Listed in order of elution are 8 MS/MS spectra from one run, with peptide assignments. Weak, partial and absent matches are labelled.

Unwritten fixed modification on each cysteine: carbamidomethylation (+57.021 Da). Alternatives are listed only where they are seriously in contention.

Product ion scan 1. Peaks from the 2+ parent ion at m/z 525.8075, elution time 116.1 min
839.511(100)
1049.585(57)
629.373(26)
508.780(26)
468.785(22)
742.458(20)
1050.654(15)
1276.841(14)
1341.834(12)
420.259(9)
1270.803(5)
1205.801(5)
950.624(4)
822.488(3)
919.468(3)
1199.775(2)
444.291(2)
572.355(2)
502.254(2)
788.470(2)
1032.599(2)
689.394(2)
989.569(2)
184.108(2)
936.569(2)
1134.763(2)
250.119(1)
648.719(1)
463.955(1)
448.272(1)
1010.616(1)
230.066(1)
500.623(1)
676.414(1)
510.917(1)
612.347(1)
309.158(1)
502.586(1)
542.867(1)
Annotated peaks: 444.291 (y4) | 572.355 (y5 +Q) | 629.373 (y6 +G) | 742.458 (y7 +L) | 839.511 (y8 +P) | 420.259 (y8++) | 936.569 (y9 +P) | 468.785 (y9++) | 309.158 (b3 +NPP) | 612.347 (y6-NH3) | 822.488 (y8-NH3) | 184.108 (a2)
Ranked matches:
* NPPLGQVVAR (0.99)
Modifications: none; Error: +2.2 ppm; Protein's organism: Physcomitrium patens; Measured neutral mass: 1049.600 Da

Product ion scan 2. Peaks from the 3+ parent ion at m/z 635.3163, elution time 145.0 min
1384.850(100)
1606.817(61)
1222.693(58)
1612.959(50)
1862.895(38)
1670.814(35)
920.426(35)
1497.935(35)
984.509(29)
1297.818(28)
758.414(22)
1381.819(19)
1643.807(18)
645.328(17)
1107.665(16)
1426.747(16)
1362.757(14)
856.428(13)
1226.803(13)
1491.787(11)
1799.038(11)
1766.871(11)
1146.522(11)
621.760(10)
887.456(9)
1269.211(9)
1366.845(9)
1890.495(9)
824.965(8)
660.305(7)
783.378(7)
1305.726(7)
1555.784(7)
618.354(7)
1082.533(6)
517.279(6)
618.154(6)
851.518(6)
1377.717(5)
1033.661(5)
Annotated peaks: 645.328 (y5) | 758.414 (y6 +L) | 887.456 (y7 +E) | 984.509 (y8 +P) | 1643.807 (y14) | 920.426 (b8) | 1146.522 (b10 +PE) | 856.428 (b8-CH4SO)
Ranked matches:
* M[Oxidation]IGRPFSDPELQNDLR (0.90)
Modifications: oxidation on M1; Error: +0.7 ppm; Protein's organism: Physcomitrium patens; Measured neutral mass: 1902.927 Da

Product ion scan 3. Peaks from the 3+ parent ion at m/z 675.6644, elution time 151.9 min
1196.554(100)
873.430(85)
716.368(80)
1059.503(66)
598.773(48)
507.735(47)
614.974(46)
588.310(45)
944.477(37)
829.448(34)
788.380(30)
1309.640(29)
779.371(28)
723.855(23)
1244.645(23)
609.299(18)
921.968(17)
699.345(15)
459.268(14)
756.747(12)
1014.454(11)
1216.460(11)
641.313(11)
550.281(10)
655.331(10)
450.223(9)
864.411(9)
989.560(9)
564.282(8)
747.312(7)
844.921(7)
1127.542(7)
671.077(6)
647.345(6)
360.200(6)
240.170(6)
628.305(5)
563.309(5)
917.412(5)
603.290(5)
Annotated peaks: 360.200 (y3 +NAR) | 459.268 (y4 +V) | 588.310 (y5 +E) | 716.368 (y6 +Q) | 829.448 (y7 +I) | 944.477 (y8 +D) | 1059.503 (y9 +D) | 655.331 (y11++ +LH) | 723.855 (y12++ +H) | 788.380 (y13++ +E) | 844.921 (y14++ +I) | 873.430 (y15++ +G) | 921.968 (y16++ +P) | 614.974 (y16+++) | 1196.554 (b11) | 598.773 (b11++) | 1309.640 (b12 +I) | 699.345 (y6-NH3) | 779.371 (y13-H2O++) | 864.411 (y15-H2O++) | 917.412 (b17-NH3++)
Ranked matches:
* [Gln->pyro-Glu]-QAPGIEHLHDDIQEVNAR (0.99)
Modifications: cyclisation to pyroglutamate on the N-terminus; Error: +0.1 ppm; Protein's organism: Physcomitrium patens; Measured neutral mass: 2023.971 Da

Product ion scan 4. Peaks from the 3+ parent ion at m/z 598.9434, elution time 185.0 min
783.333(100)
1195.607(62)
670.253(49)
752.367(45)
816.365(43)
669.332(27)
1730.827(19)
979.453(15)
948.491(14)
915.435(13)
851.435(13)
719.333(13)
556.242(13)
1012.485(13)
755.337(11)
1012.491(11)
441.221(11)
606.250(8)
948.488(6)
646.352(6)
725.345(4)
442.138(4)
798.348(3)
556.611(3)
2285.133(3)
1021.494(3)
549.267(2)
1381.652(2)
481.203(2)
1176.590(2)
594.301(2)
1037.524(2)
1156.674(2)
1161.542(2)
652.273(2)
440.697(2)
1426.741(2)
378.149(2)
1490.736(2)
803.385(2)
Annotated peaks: 441.221 (y3 +HER) | 556.242 (y4 +D) | 669.332 (y5 +I) | 816.365 (y6 +M[Oxidation]) | 915.435 (y7 +V) | 1012.491 (y8 +P) | 1490.736 (y12) | 803.385 (y13++ +D) | 442.138 (b3 +[Acetyl]-M[Oxidation]DH) | 670.253 (b5 +LD) | 783.333 (b6 +I) | 440.697 (b7++ +P) | 979.453 (b8 +V) | 752.367 (y6-CH4SO) | 798.348 (y6-H2O) | 851.435 (y7-CH4SO) | 948.488 (y8-CH4SO) | 1426.741 (y12-CH4SO) | 606.250 (b5-CH4SO) | 719.333 (b6-CH4SO) | 755.337 (a6) | 481.203 (DHLD internal)
Ranked matches:
* [Acetyl]-M[Oxidation]DHLDIPVM[Oxidation]IDHER (0.99)
Modifications: acetylation on the N-terminus, oxidation on M1 and oxidation on M9; Error: +0.4 ppm; Protein's organism: Physcomitrium patens; Measured neutral mass: 1793.808 Da

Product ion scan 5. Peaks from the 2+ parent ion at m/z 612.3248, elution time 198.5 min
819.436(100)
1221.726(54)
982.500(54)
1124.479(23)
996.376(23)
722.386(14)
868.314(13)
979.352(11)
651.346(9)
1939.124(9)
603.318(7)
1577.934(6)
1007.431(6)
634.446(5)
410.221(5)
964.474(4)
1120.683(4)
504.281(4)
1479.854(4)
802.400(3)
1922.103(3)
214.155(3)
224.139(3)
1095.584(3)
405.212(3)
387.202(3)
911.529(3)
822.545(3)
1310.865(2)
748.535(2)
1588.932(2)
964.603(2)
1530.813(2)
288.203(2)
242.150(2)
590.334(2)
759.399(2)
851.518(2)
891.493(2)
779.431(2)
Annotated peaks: 288.203 (y2 +IR) | 504.281 (y4 +SE) | 651.346 (y5 +F) | 722.386 (y6 +A) | 819.436 (y7 +P) | 410.221 (y7++) | 982.500 (y8 +Y) | 1095.584 (y9 +L) | 242.150 (b2 +QL) | 405.212 (b3 +Y) | 224.139 (b2-H2O) | 387.202 (b3-H2O) | 214.155 (a2) | 603.318 (precursor-H2O++)
Ranked matches:
* QLYPAFSEIR (0.99)
Modifications: none; Error: +0.3 ppm; Protein's organism: Physcomitrium patens; Measured neutral mass: 1222.635 Da

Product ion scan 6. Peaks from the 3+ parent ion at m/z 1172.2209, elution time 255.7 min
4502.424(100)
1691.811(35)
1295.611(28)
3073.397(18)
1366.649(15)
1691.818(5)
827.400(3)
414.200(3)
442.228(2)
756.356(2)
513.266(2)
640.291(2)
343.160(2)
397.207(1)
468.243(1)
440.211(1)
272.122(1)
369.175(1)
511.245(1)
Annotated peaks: 756.356 (y6) | 827.400 (y7 +A) | 414.200 (y7++) | 1295.611 (y11) | 1366.649 (y12 +A) | 1691.818 (y15 +PEV) | 3073.397 (y30) | 442.228 (b5) | 513.266 (b6 +A) | 272.122 (AEA internal) | 343.160 (AEAA internal) | 369.175 (AAPE internal) | 397.207 (APEV internal) | 440.211 (PEAAA internal) | 511.245 (PEAAAA internal)
Ranked matches:
* VAEAAAPEAAAAEEVEADGAPEVAPEEIAHEVESR (0.60)
Measured neutral mass: 3513.641 Da

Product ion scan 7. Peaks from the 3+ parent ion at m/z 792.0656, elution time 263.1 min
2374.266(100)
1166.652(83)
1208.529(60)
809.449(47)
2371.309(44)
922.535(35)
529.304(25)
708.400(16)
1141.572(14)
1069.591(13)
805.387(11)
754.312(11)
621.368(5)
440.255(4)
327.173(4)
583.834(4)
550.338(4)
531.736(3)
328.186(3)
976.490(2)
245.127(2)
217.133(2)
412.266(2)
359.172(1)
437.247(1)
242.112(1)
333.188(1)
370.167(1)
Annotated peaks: 437.247 (y3 +YVR) | 550.338 (y4 +L) | 621.368 (y5 +A) | 708.400 (y6 +S) | 809.449 (y7 +T) | 922.535 (y8 +L) | 1069.591 (y9 +F) | 1166.652 (y10 +P) | 583.834 (y10++) | 754.312 (b6) | 1208.529 (b10) | 531.736 (b9-H2O++) | 217.133 (PF-CO internal) | 245.127 (PF internal)
Ranked matches:
* [Gln->pyro-Glu]-QTFEQHPQTQPFLTSALYVR (0.90)
Modifications: cyclisation to pyroglutamate on the N-terminus; Error: -0.2 ppm; Protein's organism: Physcomitrium patens; Measured neutral mass: 2373.175 Da

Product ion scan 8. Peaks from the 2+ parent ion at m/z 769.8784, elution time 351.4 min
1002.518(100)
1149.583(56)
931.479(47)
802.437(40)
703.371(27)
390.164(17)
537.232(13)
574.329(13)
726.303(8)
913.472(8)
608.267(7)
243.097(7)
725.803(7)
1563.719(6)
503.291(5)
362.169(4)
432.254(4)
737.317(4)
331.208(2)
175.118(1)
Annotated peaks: 175.118 (y1 +R) | 331.208 (y3 +GV) | 432.254 (y4 +T) | 503.291 (y5 +A) | 574.329 (y6 +A) | 703.371 (y7 +E) | 802.437 (y8 +V) | 931.479 (y9 +E) | 1002.518 (y10 +A) | 1149.583 (y11 +F) | 243.097 (b2 +[Acetyl]-AE) | 390.164 (b3 +F) | 537.232 (b4 +F) | 608.267 (b5 +A) | 737.317 (b6 +E) | 913.472 (y9-H2O) | 362.169 (a3)
Ranked matches:
* [Acetyl]-AEFFAEVEAATGVR (0.99)
Modifications: acetylation on the N-terminus; Error: +0.6 ppm; Protein's organism: Physcomitrium patens; Measured neutral mass: 1537.742 Da

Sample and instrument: The analysed material came from Physcomitrium patens. Enzymatic digestion was performed using trypsin. Instrument used: LTQ Orbitrap Velos.